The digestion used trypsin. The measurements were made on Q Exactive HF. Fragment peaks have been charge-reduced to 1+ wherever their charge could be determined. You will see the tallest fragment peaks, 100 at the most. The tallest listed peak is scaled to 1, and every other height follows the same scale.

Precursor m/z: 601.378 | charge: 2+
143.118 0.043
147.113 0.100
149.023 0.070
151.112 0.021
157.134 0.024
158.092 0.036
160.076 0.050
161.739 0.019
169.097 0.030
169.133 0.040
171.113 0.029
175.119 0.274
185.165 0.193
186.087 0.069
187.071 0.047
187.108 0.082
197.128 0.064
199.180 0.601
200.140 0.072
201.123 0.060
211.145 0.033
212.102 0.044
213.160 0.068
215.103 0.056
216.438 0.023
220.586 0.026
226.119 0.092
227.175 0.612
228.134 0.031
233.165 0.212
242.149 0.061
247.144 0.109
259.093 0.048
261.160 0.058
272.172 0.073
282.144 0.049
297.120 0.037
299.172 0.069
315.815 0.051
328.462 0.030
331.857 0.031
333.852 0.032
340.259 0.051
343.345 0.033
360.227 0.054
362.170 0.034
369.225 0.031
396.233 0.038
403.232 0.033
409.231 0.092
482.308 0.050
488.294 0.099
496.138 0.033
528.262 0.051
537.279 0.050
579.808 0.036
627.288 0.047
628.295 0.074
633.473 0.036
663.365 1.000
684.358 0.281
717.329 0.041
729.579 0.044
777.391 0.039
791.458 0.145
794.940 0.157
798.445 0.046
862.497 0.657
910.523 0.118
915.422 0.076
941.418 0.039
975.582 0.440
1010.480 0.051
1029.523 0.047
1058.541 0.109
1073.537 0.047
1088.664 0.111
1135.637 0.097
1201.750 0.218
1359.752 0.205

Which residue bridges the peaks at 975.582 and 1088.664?
The interval measures 113.082 and matches leucine or isoleucine (L/I), residue mass 113.084.

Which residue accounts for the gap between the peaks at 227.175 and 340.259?
The two peaks differ by 113.084; this matches leucine or isoleucine (L/I), residue mass 113.084.

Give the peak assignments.
y5 663.365
y7 862.497
b2 227.175
a2 199.180
y8 975.582
y1 175.119
p 1201.750
y6 791.458
y9 1088.664
y8²⁺ 488.294
int. AK 200.140
b3 340.259
y6²⁺ 396.233
y1-NH3 158.092
int. PI 211.145

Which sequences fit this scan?
ILIAKPIMFR
Match confidence: 0.99

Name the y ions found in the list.
y1, y5, y6, y7, y8 and y9.

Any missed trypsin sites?
None were missed.